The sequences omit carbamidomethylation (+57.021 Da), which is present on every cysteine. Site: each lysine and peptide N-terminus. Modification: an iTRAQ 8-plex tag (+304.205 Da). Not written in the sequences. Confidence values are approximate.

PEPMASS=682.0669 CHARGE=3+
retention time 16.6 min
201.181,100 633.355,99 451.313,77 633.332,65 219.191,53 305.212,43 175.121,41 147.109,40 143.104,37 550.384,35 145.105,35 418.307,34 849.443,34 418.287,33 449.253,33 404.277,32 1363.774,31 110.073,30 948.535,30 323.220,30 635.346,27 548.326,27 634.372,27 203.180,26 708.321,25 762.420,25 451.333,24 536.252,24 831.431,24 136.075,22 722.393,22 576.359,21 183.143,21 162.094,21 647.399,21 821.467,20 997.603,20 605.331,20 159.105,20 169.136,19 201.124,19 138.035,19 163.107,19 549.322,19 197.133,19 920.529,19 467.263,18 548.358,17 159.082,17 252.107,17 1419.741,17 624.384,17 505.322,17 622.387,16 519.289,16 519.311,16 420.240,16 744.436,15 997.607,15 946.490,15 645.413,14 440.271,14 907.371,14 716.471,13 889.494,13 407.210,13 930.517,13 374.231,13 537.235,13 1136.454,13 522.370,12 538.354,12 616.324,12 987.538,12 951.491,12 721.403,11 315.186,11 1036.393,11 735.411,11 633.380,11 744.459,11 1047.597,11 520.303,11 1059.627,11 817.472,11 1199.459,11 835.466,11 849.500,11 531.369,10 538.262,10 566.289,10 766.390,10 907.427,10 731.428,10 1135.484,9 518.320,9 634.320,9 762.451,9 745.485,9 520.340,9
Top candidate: LSAADSVVPVNHVK
Confidence: 0.90
Molecular formula: C77[13C]14H154N24[15N]2O26
Theoretical neutral mass: 2043.1938 Da
Precursor error: -7.3 ppm
Bond coverage: 10 of 13
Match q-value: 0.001
Measured neutral mass: 2043.179 Da
Matched peaks: 110.073 = H immonium; 305.212 = cleaved tag; 418.287 = b1; 451.313 = y1; 505.322 = b2; 548.358 = a3; 550.384 = y2; 576.359 = b3; 633.380 = y9-NH3²⁺; 647.399 = b4; 762.420 = b5; 821.467 = a6; 831.431 = b6-H2O; 849.443 = b6; 920.529 = a7; 930.517 = b7-H2O; 948.535 = b7; 997.607 = y6; 1047.597 = b8

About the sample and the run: The sample analysed here came from Arachis hypogaea. Experimental condition: run type: fraction series; material: shell; extract: high-pH reversed-phase peptide fraction; itraq channels: mixed treatment conditions. Digested with trypsin. Measurements were performed with TripleTOF 5600 as the instrument.